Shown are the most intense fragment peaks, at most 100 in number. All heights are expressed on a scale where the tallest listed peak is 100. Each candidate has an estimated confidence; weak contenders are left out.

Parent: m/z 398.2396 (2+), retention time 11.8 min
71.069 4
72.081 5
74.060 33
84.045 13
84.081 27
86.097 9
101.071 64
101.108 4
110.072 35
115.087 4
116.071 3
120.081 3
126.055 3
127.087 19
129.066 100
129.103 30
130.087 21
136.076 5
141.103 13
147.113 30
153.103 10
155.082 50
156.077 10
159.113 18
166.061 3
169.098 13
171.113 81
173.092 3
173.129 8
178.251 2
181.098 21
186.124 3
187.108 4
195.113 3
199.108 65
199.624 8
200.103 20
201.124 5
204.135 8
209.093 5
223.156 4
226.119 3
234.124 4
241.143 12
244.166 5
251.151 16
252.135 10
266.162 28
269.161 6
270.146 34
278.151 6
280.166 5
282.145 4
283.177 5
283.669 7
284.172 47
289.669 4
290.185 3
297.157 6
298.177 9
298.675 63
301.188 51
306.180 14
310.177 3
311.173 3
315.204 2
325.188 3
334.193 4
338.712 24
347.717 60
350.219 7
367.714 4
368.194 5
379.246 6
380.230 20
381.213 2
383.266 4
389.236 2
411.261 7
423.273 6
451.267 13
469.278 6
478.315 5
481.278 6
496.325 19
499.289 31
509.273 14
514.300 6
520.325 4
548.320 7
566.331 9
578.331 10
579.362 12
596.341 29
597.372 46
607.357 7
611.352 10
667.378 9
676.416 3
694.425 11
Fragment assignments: 147.113 -> y1 +K | 284.172 -> y2 +H | 496.325 -> y4 +VI | 597.372 -> y5 +T | 694.425 -> y6 +P | 347.717 -> y6++ | 199.108 -> b2 +TP | 325.188 -> b6++ | 129.103 -> y1-H2O | 130.087 -> y1-NH3 | 266.162 -> y2-H2O | 379.246 -> y3-H2O | 380.230 -> y3-NH3 | 478.315 -> y4-H2O | 579.362 -> y5-H2O | 290.185 -> y5-H2O++ | 676.416 -> y6-H2O | 338.712 -> y6-H2O++ | 181.098 -> b2-H2O | 282.145 -> b3-H2O | 381.213 -> b4-H2O | 74.060 -> a1 | 171.113 -> a2 | 389.236 -> p-H2O++ | 280.166 -> int. PTV-H2O | 298.177 -> int. PTV | 350.219 -> int. VIH | 411.261 -> int. PTVI | 451.267 -> int. TVIH | 548.320 -> int. PTVIH | 72.081 -> immonium V | 84.081 -> immonium K-NH3 | 86.097 -> immonium L/I | 101.108 -> immonium K | 110.072 -> immonium H
Proposed sequence: TPTVIHK
Estimated probability: 0.99
Runners-up: nothing close
Modifications: none; Chemical formula: C36H62N10O10; Calculated mass: 794.4650 Da; Precursor mass error: -0.5 ppm; Explained intensity: 46%; Bonds covered: 5 of 6; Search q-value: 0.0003; Protein's organism: Homo sapiens; Precursor neutral mass: 794.465 Da; Order not shown by the fragments: V4-I5

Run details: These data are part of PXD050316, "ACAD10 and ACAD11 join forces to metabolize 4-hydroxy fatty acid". Sample from Homo sapiens. Experimental condition: material: cell lysate affinity pull-down; extract: anti-HA pull-down. Proteins were subjected to digestion with trypsin. Precursors were fragmented using HCD; instrument: Orbitrap Fusion Lumos.